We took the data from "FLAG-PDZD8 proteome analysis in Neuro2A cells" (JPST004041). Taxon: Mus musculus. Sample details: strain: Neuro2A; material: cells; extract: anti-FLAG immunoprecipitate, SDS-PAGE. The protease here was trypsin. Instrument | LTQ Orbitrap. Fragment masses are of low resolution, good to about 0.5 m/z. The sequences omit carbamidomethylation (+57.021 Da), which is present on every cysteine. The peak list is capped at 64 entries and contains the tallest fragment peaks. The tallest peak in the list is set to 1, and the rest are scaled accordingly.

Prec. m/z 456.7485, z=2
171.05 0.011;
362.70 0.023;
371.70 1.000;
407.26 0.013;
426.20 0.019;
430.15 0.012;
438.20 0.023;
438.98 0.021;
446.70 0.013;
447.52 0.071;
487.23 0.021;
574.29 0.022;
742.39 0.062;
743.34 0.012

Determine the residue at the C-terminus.
That is arginine (R).

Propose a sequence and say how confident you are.
VAPASGGPTR
Estimated confidence: 0.99

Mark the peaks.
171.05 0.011 b2;
362.70 0.023 y8-H2O++;
371.70 1.000 y8++;
407.26 0.013 n/a;
426.20 0.019 b5;
430.15 0.012 y4;
438.20 0.023 n/a;
438.98 0.021 n/a;
446.70 0.013 n/a;
447.52 0.071 n/a;
487.23 0.021 y5;
574.29 0.022 y6;
742.39 0.062 y8;
743.34 0.012 y8 isotope

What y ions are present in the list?
y4, y5, y6 and y8.

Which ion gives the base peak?
m/z 371.70 is labelled y8++, which refers to the last 8 residues (PASGGPTR), charge 2+.

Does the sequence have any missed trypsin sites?
No missed cleavages.

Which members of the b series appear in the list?
b2 and b5.